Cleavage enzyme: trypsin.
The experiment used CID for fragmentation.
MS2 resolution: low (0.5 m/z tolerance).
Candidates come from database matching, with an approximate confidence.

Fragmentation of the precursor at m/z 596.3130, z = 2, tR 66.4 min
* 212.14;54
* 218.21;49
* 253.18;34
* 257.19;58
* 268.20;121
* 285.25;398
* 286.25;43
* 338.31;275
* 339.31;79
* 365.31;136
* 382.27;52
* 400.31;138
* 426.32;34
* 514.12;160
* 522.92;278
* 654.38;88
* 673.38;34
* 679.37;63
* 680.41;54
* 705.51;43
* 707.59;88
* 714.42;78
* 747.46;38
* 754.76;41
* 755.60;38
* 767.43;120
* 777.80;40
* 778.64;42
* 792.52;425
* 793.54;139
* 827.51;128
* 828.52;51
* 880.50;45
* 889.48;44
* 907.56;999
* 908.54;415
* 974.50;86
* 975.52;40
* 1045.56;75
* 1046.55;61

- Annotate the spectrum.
  y8 (907.56) | y7 (792.52) | y8 isotope (908.54) | b2 (285.25) | y9²⁺ (522.92) | y7 isotope (793.54) | b3 (400.31) | y3 (365.31) | b7 (827.51) | b2-NH3 (268.20) | b8 (974.50) | b6 (714.42) | b9 (1045.56) | b9 isotope (1046.55) | a2 (257.19) | b3-H2O (382.27) | b7 isotope (828.52) | y2 (218.21) | y8-H2O (889.48) | y6 (705.51) | b8 isotope (975.52)

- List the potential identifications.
  FHDSQVLFAK
Assignment confidence: 0.99
Competing matches: none

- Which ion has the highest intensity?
  It is y8 at m/z 907.56: the last 8 residues (DSQVLFAK), charge 1+.

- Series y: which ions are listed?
  y2, y3, y6, y7, y8 and y9.